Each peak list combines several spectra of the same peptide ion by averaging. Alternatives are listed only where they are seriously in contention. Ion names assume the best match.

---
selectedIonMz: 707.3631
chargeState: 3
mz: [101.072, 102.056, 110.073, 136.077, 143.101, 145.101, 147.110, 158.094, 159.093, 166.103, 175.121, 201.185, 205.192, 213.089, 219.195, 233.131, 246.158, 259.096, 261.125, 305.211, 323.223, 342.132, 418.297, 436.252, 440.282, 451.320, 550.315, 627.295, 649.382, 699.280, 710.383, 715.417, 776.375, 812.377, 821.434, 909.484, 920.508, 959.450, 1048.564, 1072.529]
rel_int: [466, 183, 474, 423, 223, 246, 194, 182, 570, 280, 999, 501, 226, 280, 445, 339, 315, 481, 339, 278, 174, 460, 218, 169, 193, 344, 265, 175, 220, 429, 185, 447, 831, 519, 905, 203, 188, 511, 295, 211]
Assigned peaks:
y1	175.121
y7	812.377
y8	959.450
y9	1072.529
b3	550.315
b4	649.382
b6	821.434
b7	920.508
b8	1048.564
y1-NH3	158.094
immonium Q	101.072
immonium Y	136.077
cleaved tag	305.211
Sequence: [+304.2054]-TSGVGDVQLFGSQYAMR [99%]
PTMs: an iTRAQ 8-plex tag on the N-terminus; Calculated monoisotopic mass: 2119.0675 Da; Intensity explained: 38%; From protein: Multidrug efflux pump subunit AcrB (acrB, P31224); Protein positions: 169-185

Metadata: Species of origin: Escherichia coli. Spectra were acquired by HCD fragmentation.